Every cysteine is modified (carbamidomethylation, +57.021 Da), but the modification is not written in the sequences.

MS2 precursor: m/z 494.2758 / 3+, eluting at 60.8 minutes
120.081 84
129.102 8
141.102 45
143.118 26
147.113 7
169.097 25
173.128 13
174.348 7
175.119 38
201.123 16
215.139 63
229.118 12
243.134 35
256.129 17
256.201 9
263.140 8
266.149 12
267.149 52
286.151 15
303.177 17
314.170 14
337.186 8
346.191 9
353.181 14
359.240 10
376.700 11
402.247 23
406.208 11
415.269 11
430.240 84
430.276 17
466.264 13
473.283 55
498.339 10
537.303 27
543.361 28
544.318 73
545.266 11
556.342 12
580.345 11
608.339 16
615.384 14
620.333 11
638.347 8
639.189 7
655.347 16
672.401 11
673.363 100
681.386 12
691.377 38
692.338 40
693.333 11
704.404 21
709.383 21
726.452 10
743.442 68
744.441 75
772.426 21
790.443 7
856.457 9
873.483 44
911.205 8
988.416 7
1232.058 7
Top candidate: APPASLATVEAAVQR
Confidence in the match: almost certain, 99%
Modifications: none; Calculated monoisotopic mass: 1479.8045 Da; Precursor error: +0.7 ppm; Backbone bonds with an ion: 12 of 14; From protein: Spectrin beta chain, non-erythrocytic 5 (SPTBN5, Q9NRC6); Species: Homo sapiens; Order not fixed by the main ion series: A1-P2, S5-L6
Annotation:
y(6)	673.363
y(5)	544.318
y(4)	473.283
a(2)	141.102
y(8)	873.483
b(8)-H2O	691.377
y(1)	175.119
b(6)	537.303
b(2)	169.097
y(3)	402.247
b(8)	709.383
y(7)	772.426
y(2)	303.177
internal-PAS	256.129
internal-SL	201.123
b(7)	608.339
y(6)-H2O	655.347
y(2)-NH3	286.151
internal-PPAS	353.181
internal-PPASL	466.264
internal-SL-CO	173.128
b(3)	266.149
internal-VE	229.118
b(5)-H2O	406.208
a(7)	580.345
y(8)-NH3	856.457
b(4)	337.186
b(9)-H2O	790.443

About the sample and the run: Material from Homo sapiens was analysed. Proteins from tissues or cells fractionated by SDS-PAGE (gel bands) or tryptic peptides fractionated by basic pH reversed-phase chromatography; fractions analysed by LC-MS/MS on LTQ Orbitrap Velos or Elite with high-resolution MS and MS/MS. The sample: clinical group: histologically normal; time: adult; material: retina; extract: basic reversed-phase peptide fractionation; method: basic reversed-phase fractionation, LTQ Orbitrap Elite; fraction: 07. Digestion protease: trypsin. Acquired with HCD fragmentation.